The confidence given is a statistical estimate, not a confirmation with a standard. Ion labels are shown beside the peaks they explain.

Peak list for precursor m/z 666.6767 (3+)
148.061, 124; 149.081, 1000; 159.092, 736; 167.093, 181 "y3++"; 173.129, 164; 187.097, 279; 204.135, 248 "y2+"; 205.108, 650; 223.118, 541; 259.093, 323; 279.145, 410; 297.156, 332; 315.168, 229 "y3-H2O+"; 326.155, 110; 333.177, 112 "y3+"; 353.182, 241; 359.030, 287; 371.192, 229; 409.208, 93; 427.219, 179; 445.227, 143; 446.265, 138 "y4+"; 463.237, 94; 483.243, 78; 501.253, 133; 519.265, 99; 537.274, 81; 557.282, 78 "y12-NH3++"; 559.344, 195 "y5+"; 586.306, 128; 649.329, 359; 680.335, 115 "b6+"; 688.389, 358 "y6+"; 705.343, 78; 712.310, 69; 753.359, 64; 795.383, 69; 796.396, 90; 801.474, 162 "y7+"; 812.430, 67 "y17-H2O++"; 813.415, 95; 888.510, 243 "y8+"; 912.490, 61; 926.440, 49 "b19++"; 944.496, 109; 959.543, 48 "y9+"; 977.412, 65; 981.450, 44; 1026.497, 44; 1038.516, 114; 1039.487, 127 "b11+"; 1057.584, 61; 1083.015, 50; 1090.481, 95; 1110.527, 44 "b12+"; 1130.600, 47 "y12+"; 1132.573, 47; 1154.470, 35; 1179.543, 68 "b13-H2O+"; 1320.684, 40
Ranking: {"NEISHVSTGGGASLELLEGK": "99%"}
Calculated mass: 1997.0065 Da
Protein match: Phosphoglycerate kinase (PGK, P27362)
Residues: 386-405
Protein's organism: Plasmodium falciparum
Observed mass: 1997.008 Da
Order not shown by the fragments: N1-V6, S7-T8

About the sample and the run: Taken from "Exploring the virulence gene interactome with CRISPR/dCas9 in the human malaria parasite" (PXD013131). The sample was prepared from Plasmodium falciparum 3D7. Sample conditions: strain: 3D7. Enzyme: trypsin. These are HCD spectra acquired on Q Exactive HF-X.